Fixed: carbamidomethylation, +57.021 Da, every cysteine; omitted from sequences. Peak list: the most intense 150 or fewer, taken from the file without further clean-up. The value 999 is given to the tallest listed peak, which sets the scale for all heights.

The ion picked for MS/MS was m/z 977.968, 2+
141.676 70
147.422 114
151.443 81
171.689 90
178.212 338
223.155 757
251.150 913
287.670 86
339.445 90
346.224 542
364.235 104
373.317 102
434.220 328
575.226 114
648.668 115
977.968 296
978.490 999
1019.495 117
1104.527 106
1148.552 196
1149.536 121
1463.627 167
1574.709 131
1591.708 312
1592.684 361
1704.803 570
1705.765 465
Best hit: HLIQAEDELTQAGDMQR (fairly confident)
PTMs: none
Elemental formula: C80H131N25O30S
Explained intensity: 56%
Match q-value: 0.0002
Protein: Tubulin polyglutamylase TTLL4-like isoform X1 (LOC113499469, A0A7E5W516)
Position in protein: 958-974
Neutral mass: 1953.921 Da
Identified fragments: {"251.150": "b2", "223.155": "a2", "1704.803": "y15", "346.224": "b3-18", "434.220": "y3", "1591.708": "y14", "977.968": "prec^2", "1148.552": "y10", "1463.627": "y13", "1019.495": "y9", "364.235": "b3"}

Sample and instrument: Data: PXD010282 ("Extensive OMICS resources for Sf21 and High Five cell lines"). Species listed for the study: Spodoptera frugiperda and Trichoplusia ni. Recorded for this sample: strain: High Five; material: cells; extract: tryptic peptides, high pH reversed-phase prefractionated; method: MaxQuant Andromeda peak list, HCD FTMS. Enzymatic digestion was performed using trypsin. The software merged each recognised isotope cluster into one peak at charge 1.